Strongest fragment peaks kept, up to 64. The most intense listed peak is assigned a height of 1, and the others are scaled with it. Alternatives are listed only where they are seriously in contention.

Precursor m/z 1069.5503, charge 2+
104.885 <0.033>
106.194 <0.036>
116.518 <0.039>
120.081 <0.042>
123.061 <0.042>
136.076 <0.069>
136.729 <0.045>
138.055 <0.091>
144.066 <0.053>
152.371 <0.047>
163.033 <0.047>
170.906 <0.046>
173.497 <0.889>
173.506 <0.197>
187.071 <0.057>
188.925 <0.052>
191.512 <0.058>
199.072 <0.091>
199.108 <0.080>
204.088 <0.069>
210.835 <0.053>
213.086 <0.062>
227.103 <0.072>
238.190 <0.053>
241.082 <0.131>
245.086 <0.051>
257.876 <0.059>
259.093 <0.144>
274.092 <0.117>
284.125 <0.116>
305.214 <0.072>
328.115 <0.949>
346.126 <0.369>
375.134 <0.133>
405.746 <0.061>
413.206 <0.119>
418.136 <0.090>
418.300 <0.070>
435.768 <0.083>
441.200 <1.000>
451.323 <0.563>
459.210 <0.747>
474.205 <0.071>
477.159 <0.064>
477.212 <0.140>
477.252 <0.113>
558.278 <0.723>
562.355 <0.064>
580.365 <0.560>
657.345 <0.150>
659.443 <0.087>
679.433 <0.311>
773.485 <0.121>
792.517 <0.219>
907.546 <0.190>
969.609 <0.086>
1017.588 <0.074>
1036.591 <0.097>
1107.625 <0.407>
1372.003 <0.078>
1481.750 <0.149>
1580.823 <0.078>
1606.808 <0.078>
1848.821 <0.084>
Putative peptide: [+42.0106]-SESLVVC[+57.0215]DVAEDLVEK[+304.2071] (confident)
Modified residues: acetylation on the N-terminus, carbamidomethylation on C7 and a TMTpro tag on K16
Chemical formula: C85[13C]7H153N19[15N]2O34S
Mass error: +3.5 ppm
Explained intensity: 64%
Bond coverage: 12 of 15
From protein: Glia maturation factor beta (Gmfb, Q9CQI3)
Protein positions: 2-17
Protein's organism: Mus musculus
Precursor neutral mass: 2137.086 Da
Fragment assignments: 241.082 = b2-H2O | 259.093 = b2 | 305.214 = cleaved tag | 328.115 = b3-H2O | 346.126 = b3 | 375.134 = int VC[+57.0215]D | 441.200 = b4-H2O | 451.323 = y1 | 459.210 = b4 | 474.205 = int VVC[+57.0215]D | 558.278 = b5 | 562.355 = y2-H2O | 580.365 = y2 | 657.345 = b6 | 679.433 = y3 | 792.517 = y4 | 907.546 = y5 | 1036.591 = y6 | 1107.625 = y7 | 1481.750 = y10 | 1580.823 = y11

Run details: Sample species: Mus musculus. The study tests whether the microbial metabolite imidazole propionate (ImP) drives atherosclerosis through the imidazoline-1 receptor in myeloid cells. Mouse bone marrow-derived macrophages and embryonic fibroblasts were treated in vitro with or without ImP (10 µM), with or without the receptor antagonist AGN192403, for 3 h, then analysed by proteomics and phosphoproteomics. Digestion protease: trypsin. MS/MS on Orbitrap Fusion, fragmentation by HCD.